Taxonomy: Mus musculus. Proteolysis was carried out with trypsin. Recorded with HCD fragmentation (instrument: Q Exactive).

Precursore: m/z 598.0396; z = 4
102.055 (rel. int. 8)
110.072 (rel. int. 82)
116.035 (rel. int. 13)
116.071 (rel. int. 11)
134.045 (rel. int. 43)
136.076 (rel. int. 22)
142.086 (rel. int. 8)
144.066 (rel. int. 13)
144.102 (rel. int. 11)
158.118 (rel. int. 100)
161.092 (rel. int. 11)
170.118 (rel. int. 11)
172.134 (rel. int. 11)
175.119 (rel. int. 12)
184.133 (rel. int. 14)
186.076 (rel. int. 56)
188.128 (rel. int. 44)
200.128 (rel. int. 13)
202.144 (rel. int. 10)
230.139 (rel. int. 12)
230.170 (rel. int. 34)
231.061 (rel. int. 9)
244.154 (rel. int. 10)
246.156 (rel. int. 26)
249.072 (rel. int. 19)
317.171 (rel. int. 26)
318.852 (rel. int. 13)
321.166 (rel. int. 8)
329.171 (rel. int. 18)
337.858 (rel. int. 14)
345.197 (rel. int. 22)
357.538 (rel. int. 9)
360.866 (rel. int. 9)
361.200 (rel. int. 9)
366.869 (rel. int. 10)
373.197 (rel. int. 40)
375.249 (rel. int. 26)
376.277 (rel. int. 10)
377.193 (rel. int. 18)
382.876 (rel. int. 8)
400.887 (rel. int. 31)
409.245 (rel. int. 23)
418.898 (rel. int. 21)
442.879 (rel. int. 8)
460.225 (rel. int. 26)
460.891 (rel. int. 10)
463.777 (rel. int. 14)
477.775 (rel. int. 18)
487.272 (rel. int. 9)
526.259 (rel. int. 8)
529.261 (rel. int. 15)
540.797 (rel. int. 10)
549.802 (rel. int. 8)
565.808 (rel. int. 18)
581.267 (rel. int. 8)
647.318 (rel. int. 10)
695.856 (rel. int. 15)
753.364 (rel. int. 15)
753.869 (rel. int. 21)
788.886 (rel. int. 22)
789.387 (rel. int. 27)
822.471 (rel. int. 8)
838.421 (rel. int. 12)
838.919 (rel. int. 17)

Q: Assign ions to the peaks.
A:
- H immonium, 110.072
- y1, 134.045
- whole tag, 230.170
- b10^2 isotope, 789.387
- b2, 460.225
- b3^2, 409.245
- Y immonium, 136.076
- b10^2, 788.886
- b1, 345.197
- b9^2 isotope, 753.869
- y2, 249.072
- b4^2, 477.775
- b11^2 isotope, 838.919
- b8^2, 695.856
- b9^2, 753.364
- b5^3, 337.858
- b4^3, 318.852
- y1-18, 116.035
- b11^2, 838.421
- b6-18^2, 540.797
- b6^3, 366.869
- y2-18, 231.061
- E immonium, 102.055
- b6^2, 549.802
- b10^3, 526.259

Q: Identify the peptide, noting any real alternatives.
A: [TMT6plex]-DDK[TMT6plex]HGSYEN[Deamidated]AVHSGALDD 0.98